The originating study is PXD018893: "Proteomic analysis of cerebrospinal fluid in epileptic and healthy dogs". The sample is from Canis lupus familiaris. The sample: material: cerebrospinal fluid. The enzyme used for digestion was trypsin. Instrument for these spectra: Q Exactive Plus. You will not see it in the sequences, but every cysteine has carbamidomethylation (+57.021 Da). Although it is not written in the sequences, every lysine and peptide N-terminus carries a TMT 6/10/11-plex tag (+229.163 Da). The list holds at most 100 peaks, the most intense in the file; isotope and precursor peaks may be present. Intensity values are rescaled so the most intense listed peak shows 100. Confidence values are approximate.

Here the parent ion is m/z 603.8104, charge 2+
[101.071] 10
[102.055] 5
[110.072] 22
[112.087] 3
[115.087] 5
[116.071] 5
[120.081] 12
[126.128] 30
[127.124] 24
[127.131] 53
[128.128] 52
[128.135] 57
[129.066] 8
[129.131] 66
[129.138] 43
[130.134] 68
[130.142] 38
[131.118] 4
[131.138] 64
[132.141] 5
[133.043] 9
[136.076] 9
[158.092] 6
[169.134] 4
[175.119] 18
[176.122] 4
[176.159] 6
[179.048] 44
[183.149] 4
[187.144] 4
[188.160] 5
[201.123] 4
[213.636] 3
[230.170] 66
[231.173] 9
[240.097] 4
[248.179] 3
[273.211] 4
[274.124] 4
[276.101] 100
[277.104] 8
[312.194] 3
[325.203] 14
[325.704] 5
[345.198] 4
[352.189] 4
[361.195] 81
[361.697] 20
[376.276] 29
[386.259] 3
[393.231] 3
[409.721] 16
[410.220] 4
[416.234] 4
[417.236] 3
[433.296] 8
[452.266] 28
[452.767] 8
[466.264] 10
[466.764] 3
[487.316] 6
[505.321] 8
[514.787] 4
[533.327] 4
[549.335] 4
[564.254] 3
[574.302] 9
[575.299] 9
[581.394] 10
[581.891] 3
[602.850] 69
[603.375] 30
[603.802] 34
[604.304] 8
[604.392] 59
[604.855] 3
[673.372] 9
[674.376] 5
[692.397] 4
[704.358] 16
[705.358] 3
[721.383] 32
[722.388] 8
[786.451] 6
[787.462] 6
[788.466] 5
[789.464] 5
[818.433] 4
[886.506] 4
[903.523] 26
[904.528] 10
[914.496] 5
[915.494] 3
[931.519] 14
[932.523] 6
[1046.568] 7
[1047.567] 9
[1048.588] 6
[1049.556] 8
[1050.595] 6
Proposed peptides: {"YRGDPIPC": 0.99}
Elemental formula: C50[13C]4H84N13[15N]O15S
Error: -0.3 ppm
Explained intensity: 63%
Backbone bonds with an ion: 6 of 7
Measured neutral mass: 1205.606 Da
Residues whose order the peaks leave open: G3-D4
Interpreted peaks: 112.087 Imm-R-NH3, 126.128 reporter ion, 127.124 reporter ion, 127.131 reporter ion, 128.128 reporter ion, 128.135 reporter ion, 129.131 reporter ion, 129.138 reporter ion, 130.134 reporter ion, 130.142 reporter ion, 131.138 reporter ion, 132.141 reporter ion isotope, 133.043 Imm-C(cam), 136.076 Imm-Y, 179.048 y1+, 230.170 cleaved tag, 231.173 cleaved tag isotope, 276.101 y2+, 277.104 y2+ isotope, 352.189 b4-H2O++, 361.195 b4++, 361.697 b4++ isotope, 393.231 b1+, 409.721 b5++, 410.220 b5++ isotope, 466.264 b6++, 466.764 b6++ isotope, 514.787 b7++, 549.335 b2+, 704.358 b4-NH3+, 705.358 b4-NH3+ isotope, 721.383 b4+, 722.388 b4+ isotope, 818.433 b5+, 903.523 a6+, 904.528 a6+ isotope, 914.496 b6-NH3+, 915.494 b6-NH3+ isotope, 931.519 b6+, 932.523 b6+ isotope